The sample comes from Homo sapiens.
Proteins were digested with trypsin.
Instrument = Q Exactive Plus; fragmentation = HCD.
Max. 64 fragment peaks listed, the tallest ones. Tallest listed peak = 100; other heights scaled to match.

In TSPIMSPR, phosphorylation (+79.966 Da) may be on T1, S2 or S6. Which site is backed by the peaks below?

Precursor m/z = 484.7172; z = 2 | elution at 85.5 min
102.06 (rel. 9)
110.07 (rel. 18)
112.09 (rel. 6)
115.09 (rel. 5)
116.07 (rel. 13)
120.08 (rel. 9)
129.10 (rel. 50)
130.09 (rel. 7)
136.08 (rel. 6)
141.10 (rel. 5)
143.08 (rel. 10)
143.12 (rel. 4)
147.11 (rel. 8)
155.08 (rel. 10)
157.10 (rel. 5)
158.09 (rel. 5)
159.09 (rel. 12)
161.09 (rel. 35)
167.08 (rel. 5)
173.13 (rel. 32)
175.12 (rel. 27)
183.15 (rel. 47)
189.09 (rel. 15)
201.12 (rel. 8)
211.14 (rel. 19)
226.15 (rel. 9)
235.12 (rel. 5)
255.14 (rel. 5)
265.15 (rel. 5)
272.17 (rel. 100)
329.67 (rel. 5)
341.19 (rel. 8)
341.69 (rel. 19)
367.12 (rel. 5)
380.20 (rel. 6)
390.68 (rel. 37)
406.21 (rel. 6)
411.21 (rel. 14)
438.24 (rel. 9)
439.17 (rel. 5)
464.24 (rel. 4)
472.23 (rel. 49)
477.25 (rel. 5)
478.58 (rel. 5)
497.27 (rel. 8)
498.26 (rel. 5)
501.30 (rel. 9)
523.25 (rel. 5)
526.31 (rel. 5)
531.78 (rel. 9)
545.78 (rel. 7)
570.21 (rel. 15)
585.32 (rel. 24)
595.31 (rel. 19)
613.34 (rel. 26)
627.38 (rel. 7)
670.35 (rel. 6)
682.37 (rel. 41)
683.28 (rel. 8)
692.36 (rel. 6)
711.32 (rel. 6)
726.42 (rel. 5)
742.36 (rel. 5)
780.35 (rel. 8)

Looking at b2 at 189.09, y6^2 at 390.68 and y4 at 570.21, the match is with S6, not with S2. Take b2 at 189.09, y6^2 at 390.68 and y4 at 570.21: this evidence fits S6 and not T1. Site assignment: S6 (TSPIMS[Phospho]PR).

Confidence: firm, 99%
Labelled peaks: 112.09 -> imm. R-17 | 158.09 -> y1-17 | 161.09 -> a2 | 175.12 -> y1 | 183.15 -> PI-28 internal | 189.09 -> b2 | 211.14 -> PI internal | 255.14 -> y2-17 | 272.17 -> y2 | 341.19 -> y3-98 | 341.69 -> y6-98^2 | 390.68 -> y6^2 | 439.17 -> y3 | 472.23 -> y4-98 | 570.21 -> y4 | 585.32 -> y5-98 | 682.37 -> y6-98 | 780.35 -> y6